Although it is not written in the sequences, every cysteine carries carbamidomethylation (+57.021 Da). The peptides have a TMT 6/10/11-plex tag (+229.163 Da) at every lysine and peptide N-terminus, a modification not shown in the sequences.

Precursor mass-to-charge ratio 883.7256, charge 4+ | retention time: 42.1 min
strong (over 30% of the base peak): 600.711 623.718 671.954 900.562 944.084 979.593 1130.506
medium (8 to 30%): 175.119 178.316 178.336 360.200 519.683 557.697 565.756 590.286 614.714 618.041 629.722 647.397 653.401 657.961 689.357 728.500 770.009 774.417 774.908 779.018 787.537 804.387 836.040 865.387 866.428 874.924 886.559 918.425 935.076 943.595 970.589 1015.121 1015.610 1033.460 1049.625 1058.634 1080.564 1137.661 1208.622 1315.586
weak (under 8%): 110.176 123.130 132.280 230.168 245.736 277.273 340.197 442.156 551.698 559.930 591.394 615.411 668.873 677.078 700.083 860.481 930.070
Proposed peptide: KKEGVILTNESAASTGQPDNDVTEGQR
Certainty: 99%
Competing matches: n/a
Mods: only the fixed ones
Molecular formula: C140[13C]12H254N39[15N]3O53
Calculated monoisotopic mass: 3530.8785 Da
Precursor error: -1.5 ppm
Matched intensity: 65%
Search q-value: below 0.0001
Measured neutral mass: 3530.873 Da
Order not fixed by the main ion series: K1-V5, T23-E24, G25-Q26
What each peak is:
y1 175.119
tag ion 230.168
y3 360.200
internal-PDND 442.156
b8+++ 519.683
b9+++ 557.697
y10++ 565.756
y5 590.286
b10+++ 600.711
b5++ 615.411
b11+++ 629.722
b12+++ 653.401
b6++ 671.954
b13+++ 677.078
y6 689.357
b7++ 728.500
b8-H2O++ 770.009
b8++ 779.018
y7 804.387
b9++ 836.040
b10++ 900.562
y8 918.425
b11-H2O++ 935.076
b11++ 944.084
b12-H2O++ 970.589
b12++ 979.593
b13++ 1015.121
y9 1033.460
b14-H2O++ 1049.625
b14++ 1058.634
y10 1130.506
b16++ 1137.661
y12 1315.586

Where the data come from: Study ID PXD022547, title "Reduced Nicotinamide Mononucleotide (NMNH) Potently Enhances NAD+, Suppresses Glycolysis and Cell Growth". Organism: Homo sapiens. Sample details: material: cultured cells. enzyme=trypsin. The spectra come from Orbitrap Fusion Lumos, and fragmentation was by HCD.